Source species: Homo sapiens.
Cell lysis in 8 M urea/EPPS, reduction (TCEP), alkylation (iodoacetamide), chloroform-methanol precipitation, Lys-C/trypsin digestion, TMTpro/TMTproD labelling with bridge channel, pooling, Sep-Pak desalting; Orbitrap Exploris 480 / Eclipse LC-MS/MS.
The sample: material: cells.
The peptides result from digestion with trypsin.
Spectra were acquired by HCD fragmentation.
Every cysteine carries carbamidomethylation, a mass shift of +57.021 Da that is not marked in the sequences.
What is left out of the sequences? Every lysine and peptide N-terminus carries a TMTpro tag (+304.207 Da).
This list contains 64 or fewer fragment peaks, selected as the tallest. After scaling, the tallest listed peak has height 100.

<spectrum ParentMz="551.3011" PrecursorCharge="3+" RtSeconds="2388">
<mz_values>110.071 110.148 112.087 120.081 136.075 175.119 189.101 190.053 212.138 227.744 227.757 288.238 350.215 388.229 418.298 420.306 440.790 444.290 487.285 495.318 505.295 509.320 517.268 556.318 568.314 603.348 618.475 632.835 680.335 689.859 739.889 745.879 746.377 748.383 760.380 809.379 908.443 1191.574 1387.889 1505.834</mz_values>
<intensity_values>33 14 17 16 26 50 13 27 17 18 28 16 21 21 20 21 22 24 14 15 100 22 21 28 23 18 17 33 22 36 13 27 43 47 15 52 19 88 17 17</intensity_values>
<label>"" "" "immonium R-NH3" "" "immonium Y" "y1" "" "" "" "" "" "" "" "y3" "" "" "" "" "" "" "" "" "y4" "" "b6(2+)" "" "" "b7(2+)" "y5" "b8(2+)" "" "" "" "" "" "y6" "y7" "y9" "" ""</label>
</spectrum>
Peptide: RPWVEYENVR (prob. 99%)
Calculated monoisotopic mass: 1650.8803 Da | Explained intensity: 37% | Cleavages seen: 8 of 9 | Protein: Structural maintenance of chromosomes protein 5 (SMC5, Q8IY18) | Observed mass: 1650.881 Da | Order not fixed by the main ion series: P2-W3